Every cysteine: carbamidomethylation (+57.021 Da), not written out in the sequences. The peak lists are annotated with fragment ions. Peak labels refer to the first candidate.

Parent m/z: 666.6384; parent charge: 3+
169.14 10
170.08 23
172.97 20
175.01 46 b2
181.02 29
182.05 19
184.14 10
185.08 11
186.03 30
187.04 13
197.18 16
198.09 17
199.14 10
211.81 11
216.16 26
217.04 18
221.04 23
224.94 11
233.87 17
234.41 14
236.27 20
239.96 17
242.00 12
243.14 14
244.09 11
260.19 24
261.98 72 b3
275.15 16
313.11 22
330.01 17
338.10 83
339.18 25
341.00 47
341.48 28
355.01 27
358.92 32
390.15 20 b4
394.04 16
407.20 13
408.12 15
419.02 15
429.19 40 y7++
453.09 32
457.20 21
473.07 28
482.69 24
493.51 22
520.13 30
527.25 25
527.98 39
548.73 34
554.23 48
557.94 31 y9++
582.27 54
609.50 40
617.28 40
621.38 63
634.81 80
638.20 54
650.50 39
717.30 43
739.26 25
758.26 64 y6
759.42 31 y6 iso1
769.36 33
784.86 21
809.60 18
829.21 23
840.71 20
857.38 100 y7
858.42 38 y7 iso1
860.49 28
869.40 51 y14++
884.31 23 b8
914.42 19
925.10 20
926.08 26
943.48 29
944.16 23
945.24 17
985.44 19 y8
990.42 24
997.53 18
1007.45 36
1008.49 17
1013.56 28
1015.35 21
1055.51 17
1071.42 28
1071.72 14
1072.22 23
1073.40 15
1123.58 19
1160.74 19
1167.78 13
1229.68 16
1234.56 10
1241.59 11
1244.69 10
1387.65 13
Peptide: SSSKDYSEEKVTEYMSK
Assignment confidence: confident, 99%
Next best: nothing close
PTMs: none
Elemental formula: C84H132N20O34S
Error: -0.1 ppm
Bond coverage: 7 of 16
Neutral mass: 1996.893 Da
Residues the ladder does not order: D5-E8, T12-K17

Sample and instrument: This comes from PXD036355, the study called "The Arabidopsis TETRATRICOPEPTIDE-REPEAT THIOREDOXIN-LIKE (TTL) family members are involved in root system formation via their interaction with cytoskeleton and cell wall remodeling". The sample material stems from Arabidopsis thaliana. Recorded for this sample: material: seedlings (2-week-old); extract: anti-GFP immunoprecipitate. Protein cleavage by trypsin. The instrument used was Orbitrap Fusion. Low-resolution MS/MS; allow 0.5 m/z on fragment masses.